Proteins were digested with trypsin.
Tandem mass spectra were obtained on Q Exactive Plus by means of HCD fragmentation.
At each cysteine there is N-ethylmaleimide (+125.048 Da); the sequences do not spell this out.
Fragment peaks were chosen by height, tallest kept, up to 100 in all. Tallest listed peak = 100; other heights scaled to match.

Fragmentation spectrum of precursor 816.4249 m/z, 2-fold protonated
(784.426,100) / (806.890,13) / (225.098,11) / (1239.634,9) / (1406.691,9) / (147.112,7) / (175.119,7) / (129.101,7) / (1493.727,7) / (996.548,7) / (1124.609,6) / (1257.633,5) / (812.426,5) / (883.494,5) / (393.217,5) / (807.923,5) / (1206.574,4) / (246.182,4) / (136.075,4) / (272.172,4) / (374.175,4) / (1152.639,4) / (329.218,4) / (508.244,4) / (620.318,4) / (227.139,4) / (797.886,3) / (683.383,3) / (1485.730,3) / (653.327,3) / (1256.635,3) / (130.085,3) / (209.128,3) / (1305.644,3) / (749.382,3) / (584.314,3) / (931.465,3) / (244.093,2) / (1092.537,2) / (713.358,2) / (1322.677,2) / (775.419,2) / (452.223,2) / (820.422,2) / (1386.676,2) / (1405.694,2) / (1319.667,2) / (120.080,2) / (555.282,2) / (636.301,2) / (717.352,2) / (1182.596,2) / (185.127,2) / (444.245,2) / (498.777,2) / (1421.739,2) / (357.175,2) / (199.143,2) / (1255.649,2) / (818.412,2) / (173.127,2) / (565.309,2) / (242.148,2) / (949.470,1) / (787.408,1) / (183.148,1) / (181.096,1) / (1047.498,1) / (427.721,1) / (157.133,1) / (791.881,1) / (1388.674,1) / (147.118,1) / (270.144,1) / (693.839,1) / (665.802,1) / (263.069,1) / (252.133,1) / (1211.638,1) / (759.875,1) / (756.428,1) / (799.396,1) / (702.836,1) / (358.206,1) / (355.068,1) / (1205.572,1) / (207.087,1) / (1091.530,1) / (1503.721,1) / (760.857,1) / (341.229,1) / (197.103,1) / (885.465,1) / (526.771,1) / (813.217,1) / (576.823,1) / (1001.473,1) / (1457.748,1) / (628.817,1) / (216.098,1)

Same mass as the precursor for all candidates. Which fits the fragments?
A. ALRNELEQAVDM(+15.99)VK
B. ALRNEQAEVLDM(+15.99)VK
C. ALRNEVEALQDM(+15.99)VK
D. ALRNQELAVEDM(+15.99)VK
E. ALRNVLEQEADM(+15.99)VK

C. How many b and y ions does each candidate match? 13 for A, 13 for B, 21 for C, 12 for D and 12 for E.

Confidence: near certain, 99%
Explained peaks:
ion	m/z
y1-H2O	129.101
y1-NH3	130.085
y1	147.112
a2	157.133
b2	185.127
y2	246.182
y3-CH4SO	329.218
b3	341.229
internal LQD	357.175
y3	393.217
y4-CH4SO	444.245
b9++	498.777
y4	508.244
b5	584.314
b11++	620.318
y5	636.301
b6	683.383
b12++	693.839
y6	749.382
y7-CH4SO	756.428
a7	784.426
b7	812.426
y7	820.422
y8-CH4SO	885.465
y8	949.470
b9	996.548
b10	1124.609
a11	1211.638
b11	1239.634
b12-CH4SO	1322.677
b12	1386.676
b13-CH4SO	1421.739
a13	1457.748
b13	1485.730
Probable co-eluting peptide: HSSLNGCQIINYR (2+), giving y1 175.119, b2 225.098, y3 452.223, y4 565.309, y8 1091.530, y9 1205.572, y11 1405.694